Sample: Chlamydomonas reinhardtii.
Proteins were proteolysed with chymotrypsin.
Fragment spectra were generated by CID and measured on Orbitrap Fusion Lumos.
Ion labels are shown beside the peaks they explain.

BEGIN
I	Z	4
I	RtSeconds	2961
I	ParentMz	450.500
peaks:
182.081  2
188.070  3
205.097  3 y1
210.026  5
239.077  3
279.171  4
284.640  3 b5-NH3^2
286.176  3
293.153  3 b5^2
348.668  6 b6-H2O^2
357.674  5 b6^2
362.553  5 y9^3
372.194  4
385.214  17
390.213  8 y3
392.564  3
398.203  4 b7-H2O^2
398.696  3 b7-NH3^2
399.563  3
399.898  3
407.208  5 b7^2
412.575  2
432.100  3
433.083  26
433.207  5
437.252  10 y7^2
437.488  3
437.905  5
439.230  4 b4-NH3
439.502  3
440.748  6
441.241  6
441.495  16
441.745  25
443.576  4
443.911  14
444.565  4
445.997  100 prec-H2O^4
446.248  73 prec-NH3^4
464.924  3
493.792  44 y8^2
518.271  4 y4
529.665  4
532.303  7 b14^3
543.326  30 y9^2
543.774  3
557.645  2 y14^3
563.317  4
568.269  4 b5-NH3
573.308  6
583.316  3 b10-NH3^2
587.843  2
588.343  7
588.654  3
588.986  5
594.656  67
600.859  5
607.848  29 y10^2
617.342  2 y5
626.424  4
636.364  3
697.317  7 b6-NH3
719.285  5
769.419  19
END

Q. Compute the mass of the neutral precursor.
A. Evaluating 4 × (m/z − 1.00728) gives 1797.971 Da.

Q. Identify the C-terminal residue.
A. W, that is, tryptophan.

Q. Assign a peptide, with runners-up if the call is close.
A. QKQAEEVLKQVQGKW
Probability correct: 99%